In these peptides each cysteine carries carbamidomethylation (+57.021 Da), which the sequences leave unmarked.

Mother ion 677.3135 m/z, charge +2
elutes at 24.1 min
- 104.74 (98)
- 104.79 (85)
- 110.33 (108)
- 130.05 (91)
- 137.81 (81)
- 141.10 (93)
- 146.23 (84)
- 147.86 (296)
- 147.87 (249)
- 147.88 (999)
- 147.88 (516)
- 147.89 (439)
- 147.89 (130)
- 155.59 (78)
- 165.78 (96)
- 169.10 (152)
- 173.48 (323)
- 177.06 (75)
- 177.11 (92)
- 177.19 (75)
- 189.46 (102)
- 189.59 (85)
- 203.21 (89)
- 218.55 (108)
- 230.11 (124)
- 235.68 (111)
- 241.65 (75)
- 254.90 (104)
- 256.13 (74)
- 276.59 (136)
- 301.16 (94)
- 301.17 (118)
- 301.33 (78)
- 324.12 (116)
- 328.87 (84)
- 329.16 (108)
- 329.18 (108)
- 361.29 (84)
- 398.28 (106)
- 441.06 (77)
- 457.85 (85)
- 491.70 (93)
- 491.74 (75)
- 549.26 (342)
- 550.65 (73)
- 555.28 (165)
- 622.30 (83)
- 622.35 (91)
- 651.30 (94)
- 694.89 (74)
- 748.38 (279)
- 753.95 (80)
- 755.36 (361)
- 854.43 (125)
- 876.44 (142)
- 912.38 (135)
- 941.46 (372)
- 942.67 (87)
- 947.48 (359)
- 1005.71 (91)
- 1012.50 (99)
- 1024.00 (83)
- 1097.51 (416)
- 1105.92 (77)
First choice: ASTM(+15.99)AQASFGNPR (0.90)
Molecular formula: C55H88N18O20S | Theoretical neutral mass: 1352.6143 Da | Mass error: -1.4 ppm | Explained intensity: 8% | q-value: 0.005 | Protein: Pyruvate carboxylase (DVU_1834, Q72B06) | Position in protein: 186-198 | Precursor neutral mass: 1352.612 Da | Order not fixed by the main ion series: A1-M4, A7-R13
Ion assignments:
- 748.38: y(7)
- 876.44: y(8)
- 947.48: y(9)

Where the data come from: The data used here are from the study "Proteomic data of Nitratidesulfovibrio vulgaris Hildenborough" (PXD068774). Sample origin: Nitratidesulfovibrio vulgaris str. Hildenborough. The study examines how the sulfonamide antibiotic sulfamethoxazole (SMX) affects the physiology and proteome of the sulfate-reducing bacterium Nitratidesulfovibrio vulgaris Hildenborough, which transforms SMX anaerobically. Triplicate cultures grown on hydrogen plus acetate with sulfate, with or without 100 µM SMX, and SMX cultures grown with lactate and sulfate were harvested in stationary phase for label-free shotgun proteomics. Conditions of this sample: strain: Hildenborough DSM 644; material: whole cell pellet; treatment: no sulfamethoxazole; dose: 0 µM; medium: hydrogen, acetate, sulfate; time: day 31, late stationary phase; extract: tryptic digest of crude extract. Proteolysis: trypsin. The spectra come from Orbitrap Fusion, and fragmentation was by HCD.